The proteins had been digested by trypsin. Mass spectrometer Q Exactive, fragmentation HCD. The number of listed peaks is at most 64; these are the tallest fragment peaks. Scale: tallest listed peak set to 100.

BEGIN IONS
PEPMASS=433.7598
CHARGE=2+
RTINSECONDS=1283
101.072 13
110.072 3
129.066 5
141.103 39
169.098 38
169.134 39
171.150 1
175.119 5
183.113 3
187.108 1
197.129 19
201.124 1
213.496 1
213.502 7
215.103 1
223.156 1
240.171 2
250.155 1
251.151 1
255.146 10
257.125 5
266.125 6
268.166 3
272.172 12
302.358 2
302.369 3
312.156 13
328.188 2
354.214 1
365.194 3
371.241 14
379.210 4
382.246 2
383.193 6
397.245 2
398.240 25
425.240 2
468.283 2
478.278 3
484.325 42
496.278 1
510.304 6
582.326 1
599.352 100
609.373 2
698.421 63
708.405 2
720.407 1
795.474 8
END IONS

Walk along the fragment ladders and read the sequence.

Taking the precursor at m/z 433.7598 with its charge of 2+, we get a neutral mass of 865.505 Da.

y ladder (C-terminus first), start = water + proton (19.018):
y1 175.119: +156.101 = R
y2 272.172: +97.053 = P
y3 371.241: +99.069 = V
y4 484.325: +113.084 = L/I
y5 599.352: +115.027 = D
y6 698.421: +99.069 = V
y7 795.474: +97.053 = P
From the final y ion to the whole peptide (MH+): 71.04 = A

The b series is read from the N-terminus and starts from a proton (1.007):
b2 169.098: +168.091 = a gap that fits A + P (order open)
b3 268.166: +99.068 = V
b4 383.193: +115.027 = D
b5 496.278: +113.085 = L/I
Last b ion to MH+ minus water: 352.22 = a stretch of undetermined residues

With a calculated mass of 865.502 Da, APVDIVPR is the matched peptide. Caveat: nothing in these steps tells L from I.

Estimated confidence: 99%
Interpreted peaks:
m/z 599.352: y5
m/z 698.421: y6
m/z 484.325: y4
m/z 169.134: internal-PV-CO
m/z 141.103: a2
m/z 169.098: b2
m/z 398.240: y7²⁺
m/z 197.129: internal-PV
m/z 371.241: y3
m/z 312.156: internal-PVD
m/z 272.172: y2
m/z 255.146: y2-NH3
m/z 795.474: y7
m/z 383.193: b4
m/z 175.119: y1
m/z 268.166: b3
m/z 425.240: internal-PVDI
m/z 468.283: a5
m/z 240.171: a3
m/z 328.188: internal-VDI
m/z 496.278: b5
m/z 250.155: b3-H2O
m/z 354.214: y3-NH3
m/z 582.326: y5-NH3
m/z 187.108: internal-VD-CO
m/z 215.103: internal-VD